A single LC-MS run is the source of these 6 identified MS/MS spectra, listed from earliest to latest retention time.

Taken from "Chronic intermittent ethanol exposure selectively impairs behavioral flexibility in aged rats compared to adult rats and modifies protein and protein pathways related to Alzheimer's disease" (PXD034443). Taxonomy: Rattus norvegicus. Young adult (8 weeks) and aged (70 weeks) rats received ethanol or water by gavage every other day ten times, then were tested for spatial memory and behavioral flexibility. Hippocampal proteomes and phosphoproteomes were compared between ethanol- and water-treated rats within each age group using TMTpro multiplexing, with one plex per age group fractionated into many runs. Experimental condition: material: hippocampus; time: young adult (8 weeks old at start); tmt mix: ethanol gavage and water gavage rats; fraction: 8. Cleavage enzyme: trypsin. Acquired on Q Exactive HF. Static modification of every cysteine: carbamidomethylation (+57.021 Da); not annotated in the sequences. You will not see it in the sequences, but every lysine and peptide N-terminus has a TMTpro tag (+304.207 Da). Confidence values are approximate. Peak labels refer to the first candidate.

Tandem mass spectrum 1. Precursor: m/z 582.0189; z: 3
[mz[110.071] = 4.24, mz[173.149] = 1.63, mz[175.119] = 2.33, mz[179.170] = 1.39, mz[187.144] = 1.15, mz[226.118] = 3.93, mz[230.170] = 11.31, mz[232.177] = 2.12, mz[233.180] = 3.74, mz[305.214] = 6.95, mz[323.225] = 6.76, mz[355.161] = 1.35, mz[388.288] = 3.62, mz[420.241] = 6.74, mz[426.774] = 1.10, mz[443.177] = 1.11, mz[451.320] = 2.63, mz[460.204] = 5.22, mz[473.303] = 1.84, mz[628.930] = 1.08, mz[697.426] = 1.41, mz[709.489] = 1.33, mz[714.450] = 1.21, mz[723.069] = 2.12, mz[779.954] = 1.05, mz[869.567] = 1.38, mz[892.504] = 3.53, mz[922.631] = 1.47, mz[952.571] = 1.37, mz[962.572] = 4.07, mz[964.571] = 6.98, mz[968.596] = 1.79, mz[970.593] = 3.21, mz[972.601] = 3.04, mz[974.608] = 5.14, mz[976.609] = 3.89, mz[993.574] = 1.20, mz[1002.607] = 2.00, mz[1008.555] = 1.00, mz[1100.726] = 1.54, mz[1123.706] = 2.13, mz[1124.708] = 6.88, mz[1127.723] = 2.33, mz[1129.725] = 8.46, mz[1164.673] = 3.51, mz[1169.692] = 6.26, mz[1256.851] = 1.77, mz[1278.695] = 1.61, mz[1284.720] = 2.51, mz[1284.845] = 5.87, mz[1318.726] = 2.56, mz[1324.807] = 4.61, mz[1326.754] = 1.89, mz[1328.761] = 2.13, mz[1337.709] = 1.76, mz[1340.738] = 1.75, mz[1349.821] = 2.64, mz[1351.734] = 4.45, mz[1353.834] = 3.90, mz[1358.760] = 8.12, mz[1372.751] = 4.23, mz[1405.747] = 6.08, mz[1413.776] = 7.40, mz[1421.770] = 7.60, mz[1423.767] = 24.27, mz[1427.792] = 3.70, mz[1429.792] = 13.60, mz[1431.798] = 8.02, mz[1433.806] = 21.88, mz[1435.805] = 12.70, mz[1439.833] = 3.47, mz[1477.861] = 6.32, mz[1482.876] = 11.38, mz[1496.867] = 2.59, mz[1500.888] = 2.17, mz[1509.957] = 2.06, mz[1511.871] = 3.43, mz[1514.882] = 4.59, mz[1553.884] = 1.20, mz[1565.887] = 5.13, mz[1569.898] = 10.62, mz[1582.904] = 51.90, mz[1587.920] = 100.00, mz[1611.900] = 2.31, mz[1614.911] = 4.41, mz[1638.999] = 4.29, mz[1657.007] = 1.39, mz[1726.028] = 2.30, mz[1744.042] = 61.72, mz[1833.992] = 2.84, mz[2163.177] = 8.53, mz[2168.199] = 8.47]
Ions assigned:
460.204  y4
892.504  y5 +K
1324.807  y6 +K
420.241  b1 +D
426.774  b2(2+) +K
1284.845  b3 +K
1509.957  b5 +PQ
1638.999  b6 +E
443.177  y4-NH3
1256.851  a3
1744.042  parent
305.214  tag ion
Peptide candidates: {"DKKPQES": 0.90}
Molecular formula: C58[13C]21H133N13[15N]6O23; Calculated monoisotopic mass: 1743.0348 Da; Error: +0.0 ppm; Neutral mass: 1743.035 Da

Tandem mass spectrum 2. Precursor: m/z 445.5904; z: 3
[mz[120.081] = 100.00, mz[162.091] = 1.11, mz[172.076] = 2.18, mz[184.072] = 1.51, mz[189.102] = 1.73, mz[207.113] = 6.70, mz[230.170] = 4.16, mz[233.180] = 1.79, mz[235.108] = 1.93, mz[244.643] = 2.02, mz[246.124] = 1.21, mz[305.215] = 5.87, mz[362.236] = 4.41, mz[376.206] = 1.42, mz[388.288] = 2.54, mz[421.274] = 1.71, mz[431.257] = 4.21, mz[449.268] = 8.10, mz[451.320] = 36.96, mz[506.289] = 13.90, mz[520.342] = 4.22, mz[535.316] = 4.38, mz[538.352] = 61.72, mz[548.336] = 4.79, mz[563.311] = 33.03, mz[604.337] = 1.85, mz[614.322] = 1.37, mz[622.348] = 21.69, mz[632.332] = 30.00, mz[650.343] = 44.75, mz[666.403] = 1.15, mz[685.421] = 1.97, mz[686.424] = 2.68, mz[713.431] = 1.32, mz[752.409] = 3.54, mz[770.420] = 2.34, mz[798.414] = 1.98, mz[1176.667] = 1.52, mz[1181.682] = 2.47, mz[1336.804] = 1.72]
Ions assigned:
451.320  y1 +K
538.352  y2 +S
685.421  y3 +F
362.236  b1 +G
449.268  b2 +S
506.289  b3 +G
563.311  b4 +G
650.343  b5 +S
520.342  y2-H2O
431.257  b2-H2O
632.332  b5-H2O
421.274  a2
535.316  a4
622.348  a5
207.113  internal SF-CO
235.108  internal SF
120.081  imm F
305.215  tag ion
Peptide candidates: {"GSGGSFSK": 0.99}
Molecular formula: C46[13C]14H97N11[15N]4O18; Calculated monoisotopic mass: 1333.7487 Da; Error: +0.5 ppm; Neutral mass: 1333.749 Da

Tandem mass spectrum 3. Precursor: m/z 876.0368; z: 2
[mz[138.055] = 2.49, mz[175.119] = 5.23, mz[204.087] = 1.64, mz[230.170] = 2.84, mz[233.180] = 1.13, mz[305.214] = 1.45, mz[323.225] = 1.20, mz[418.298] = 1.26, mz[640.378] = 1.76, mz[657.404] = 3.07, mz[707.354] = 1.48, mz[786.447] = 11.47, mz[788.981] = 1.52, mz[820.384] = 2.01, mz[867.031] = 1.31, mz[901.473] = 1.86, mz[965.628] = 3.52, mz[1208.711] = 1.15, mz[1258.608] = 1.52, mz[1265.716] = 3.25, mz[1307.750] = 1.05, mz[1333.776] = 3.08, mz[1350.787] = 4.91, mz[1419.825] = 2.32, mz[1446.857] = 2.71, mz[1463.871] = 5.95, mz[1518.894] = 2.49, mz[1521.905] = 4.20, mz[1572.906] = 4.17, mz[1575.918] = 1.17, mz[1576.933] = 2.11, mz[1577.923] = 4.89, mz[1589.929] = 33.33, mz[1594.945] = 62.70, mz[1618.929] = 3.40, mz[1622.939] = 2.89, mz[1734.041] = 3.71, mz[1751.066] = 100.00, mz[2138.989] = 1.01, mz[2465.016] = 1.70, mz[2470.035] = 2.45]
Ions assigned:
175.119  y1 +R
657.404  y6
786.447  y7 +E
901.473  y8 +D
1333.776  y9 +K
418.298  b1 +L
965.628  b3 +KD
1208.711  b5 +EN
640.378  b6(2+) +A
1350.787  b7 +A
1463.871  b8 +L
788.981  b9(2+) +I
867.031  parent-H2O(2+)
1751.066  parent
305.214  tag ion
Peptide candidates: {"LKDENAALIR": 0.99}
Molecular formula: C65[13C]14H137N17[15N]4O22; Calculated monoisotopic mass: 1750.0598 Da; Error: -0.4 ppm; Neutral mass: 1750.059 Da

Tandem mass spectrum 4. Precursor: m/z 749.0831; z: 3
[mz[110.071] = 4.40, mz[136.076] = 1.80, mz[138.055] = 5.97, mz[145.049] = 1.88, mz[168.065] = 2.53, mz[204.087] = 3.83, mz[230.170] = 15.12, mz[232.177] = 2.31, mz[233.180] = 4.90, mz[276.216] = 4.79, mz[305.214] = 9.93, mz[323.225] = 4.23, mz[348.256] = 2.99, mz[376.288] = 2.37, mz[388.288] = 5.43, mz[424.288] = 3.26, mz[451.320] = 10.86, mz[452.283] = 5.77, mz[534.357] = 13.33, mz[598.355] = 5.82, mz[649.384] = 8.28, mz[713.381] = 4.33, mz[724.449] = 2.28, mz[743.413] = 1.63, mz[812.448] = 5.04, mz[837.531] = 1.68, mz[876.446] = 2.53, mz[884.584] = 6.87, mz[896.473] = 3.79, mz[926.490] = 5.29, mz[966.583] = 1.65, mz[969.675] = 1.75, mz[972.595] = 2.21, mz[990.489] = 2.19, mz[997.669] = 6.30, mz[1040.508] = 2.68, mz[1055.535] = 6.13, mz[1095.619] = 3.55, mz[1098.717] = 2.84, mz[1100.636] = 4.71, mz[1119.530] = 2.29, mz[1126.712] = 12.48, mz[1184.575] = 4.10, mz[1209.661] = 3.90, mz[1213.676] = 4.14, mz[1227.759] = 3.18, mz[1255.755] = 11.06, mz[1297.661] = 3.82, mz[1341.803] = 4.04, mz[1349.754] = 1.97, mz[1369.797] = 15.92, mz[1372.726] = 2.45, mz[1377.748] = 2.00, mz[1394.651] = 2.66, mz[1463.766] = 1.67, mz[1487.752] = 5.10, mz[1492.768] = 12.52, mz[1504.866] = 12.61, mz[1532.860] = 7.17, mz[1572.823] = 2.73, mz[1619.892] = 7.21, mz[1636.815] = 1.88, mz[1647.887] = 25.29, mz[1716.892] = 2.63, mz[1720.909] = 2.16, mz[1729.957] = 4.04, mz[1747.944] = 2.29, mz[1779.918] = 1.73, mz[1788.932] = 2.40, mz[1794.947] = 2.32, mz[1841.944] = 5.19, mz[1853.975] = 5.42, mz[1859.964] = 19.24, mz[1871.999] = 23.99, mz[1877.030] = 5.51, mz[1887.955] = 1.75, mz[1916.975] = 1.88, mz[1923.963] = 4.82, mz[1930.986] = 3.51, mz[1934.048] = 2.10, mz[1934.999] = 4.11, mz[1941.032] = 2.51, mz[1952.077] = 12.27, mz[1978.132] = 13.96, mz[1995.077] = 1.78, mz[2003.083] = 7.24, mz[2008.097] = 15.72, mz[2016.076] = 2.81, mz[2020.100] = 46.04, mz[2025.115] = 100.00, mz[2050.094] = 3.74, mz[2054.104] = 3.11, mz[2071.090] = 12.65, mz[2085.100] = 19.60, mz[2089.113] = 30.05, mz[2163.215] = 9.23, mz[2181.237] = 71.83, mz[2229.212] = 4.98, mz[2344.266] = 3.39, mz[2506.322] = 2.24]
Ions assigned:
451.320  y1 +K
598.355  y2 +M[+15.9949]
713.381  y3 +D
876.446  y4 +Y
990.489  y5 +N
1119.530  y6 +E
452.283  b1 +F
884.584  b2 +K
997.669  b3 +L
1126.712  b4 +E
1255.755  b5 +E
1369.797  b6 +N
1532.860  b7 +Y
1647.887  b8 +D
534.357  y2-CH4SO
649.384  y3-CH4SO
812.448  y4-CH4SO
926.490  y5-CH4SO
1055.535  y6-CH4SO
1184.575  y7-CH4SO
1297.661  y8-CH4SO
1729.957  y9-CH4SO
424.288  a1
969.675  a3
1098.717  a4
1227.759  a5
1341.803  a6
1504.866  a7
1619.892  a8
743.413  parent-NH3(3+)
136.076  imm Y
305.214  tag ion
Peptide candidates: {"FKLEENYDM[+15.9949]K": 0.99}
Molecular formula: C83[13C]21H164N16[15N]6O29S; Calculated monoisotopic mass: 2244.2282 Da; Error: -0.3 ppm; Neutral mass: 2244.227 Da

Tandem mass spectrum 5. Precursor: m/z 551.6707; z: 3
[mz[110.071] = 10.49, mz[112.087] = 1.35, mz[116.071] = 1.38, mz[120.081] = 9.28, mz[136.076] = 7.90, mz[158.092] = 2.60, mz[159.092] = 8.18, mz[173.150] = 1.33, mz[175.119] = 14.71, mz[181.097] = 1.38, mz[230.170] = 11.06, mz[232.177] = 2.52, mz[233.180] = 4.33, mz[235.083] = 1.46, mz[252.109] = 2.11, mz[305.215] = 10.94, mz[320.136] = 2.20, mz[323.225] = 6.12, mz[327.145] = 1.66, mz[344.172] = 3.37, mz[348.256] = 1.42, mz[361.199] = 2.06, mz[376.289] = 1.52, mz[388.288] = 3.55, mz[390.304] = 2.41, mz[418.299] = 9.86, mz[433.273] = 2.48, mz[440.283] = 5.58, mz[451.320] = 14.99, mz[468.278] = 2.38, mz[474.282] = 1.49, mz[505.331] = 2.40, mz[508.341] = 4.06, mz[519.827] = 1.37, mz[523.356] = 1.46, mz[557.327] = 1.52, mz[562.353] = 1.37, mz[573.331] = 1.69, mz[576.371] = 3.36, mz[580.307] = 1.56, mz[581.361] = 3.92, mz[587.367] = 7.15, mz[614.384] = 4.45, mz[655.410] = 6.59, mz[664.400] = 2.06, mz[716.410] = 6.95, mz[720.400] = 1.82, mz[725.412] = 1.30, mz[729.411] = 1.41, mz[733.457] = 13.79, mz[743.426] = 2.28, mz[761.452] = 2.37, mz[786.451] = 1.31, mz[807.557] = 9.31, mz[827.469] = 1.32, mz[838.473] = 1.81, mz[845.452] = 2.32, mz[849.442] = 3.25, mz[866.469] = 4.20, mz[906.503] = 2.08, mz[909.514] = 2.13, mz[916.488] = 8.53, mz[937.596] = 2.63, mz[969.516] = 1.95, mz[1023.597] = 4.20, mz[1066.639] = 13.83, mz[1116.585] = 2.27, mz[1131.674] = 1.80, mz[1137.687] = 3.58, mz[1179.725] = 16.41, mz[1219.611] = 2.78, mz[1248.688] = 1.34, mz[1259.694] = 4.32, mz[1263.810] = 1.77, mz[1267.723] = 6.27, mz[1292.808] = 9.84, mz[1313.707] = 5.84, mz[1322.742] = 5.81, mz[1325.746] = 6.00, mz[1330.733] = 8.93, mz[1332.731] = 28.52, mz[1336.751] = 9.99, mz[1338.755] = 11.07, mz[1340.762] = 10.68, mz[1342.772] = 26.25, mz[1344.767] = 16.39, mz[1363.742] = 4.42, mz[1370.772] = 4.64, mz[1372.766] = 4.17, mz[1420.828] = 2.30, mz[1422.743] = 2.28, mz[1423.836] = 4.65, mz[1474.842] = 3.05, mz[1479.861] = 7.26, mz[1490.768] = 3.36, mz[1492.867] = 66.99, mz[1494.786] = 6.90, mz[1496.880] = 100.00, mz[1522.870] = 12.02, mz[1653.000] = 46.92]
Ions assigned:
175.119  y1 +R
361.199  y2 +W
474.282  y3 +L
587.367  y4 +L
716.410  y5 +E
845.452  y6 +E
916.488  y7 +A
937.596  b3 +KAE
1066.639  b4 +E
1179.725  b5 +L
1292.808  b6 +L
158.092  y1-NH3
344.172  y2-NH3
581.361  b5-H2O(2+)
1653.000  parent
112.087  imm R-NH3
159.092  imm W
305.215  tag ion
Peptide candidates: {"KAEELLWR": 0.90}
Molecular formula: C64[13C]14H127N15[15N]4O19; Calculated monoisotopic mass: 1651.9907 Da; Error: -0.2 ppm; Neutral mass: 1651.990 Da

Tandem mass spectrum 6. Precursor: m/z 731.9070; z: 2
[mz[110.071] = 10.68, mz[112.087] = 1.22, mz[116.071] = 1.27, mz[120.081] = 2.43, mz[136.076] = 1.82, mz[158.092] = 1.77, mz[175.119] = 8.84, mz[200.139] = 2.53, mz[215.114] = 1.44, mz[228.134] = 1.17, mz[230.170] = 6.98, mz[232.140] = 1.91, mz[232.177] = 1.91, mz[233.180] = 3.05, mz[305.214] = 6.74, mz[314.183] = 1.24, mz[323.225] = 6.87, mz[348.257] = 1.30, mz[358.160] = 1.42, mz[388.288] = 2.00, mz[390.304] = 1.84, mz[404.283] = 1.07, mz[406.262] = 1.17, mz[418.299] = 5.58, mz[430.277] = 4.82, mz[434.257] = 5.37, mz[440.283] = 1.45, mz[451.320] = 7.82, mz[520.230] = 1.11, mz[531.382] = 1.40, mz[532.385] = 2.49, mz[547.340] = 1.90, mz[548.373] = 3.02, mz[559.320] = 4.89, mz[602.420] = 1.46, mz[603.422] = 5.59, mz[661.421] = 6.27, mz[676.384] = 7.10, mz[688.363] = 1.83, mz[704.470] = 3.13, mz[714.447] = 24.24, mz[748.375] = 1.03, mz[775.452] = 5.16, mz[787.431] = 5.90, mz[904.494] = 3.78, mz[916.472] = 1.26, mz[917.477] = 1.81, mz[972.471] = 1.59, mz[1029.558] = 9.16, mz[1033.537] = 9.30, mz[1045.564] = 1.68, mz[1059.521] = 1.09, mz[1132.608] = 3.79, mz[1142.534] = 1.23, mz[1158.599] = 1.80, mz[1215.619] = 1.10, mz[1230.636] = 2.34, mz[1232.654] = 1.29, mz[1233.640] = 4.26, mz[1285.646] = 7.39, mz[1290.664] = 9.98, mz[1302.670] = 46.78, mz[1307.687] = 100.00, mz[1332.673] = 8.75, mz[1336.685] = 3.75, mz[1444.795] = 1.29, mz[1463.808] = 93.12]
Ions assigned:
175.119  y1 +R
232.140  y2 +G
430.277  y4 +VV
559.320  y5 +E
688.363  y6 +E
787.431  y7 +V
916.472  y8 +E
1029.558  y9 +I
434.257  b1 +E
547.340  b2 +I
676.384  b3 +E
775.452  b4 +V
904.494  b5 +E
1033.537  b6 +E
1132.608  b7 +V
158.092  y1-NH3
215.114  y2-NH3
314.183  y3-NH3
406.262  a1
112.087  imm R-NH3
305.214  tag ion
Peptide candidates: {"EIEVEEVVGR": 0.99}
Molecular formula: C57[13C]7H108N14[15N]2O22; Calculated monoisotopic mass: 1461.8000 Da; Error: -0.4 ppm; Neutral mass: 1461.799 Da